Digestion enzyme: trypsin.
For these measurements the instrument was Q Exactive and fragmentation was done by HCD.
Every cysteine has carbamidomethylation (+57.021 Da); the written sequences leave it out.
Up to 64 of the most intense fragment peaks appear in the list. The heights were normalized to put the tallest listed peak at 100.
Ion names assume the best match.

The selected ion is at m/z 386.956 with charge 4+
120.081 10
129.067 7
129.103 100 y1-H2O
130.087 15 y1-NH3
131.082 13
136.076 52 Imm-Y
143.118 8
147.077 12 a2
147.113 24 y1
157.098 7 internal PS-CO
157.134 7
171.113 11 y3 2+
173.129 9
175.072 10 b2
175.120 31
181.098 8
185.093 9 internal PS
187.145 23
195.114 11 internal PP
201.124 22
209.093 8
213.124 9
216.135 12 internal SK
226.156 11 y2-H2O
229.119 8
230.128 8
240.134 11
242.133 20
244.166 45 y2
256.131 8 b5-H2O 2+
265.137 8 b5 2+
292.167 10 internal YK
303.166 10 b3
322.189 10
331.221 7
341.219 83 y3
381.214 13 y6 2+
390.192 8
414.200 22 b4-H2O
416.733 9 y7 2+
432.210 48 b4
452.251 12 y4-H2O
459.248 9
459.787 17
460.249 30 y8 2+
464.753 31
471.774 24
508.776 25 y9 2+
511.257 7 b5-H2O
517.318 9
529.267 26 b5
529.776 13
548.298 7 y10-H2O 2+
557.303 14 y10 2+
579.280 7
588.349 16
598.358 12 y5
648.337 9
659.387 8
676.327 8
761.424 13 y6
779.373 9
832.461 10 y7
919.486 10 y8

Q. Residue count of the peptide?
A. Peptide length = 14 residues.

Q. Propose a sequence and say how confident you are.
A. SSKEPPSAYKEPPK (secure)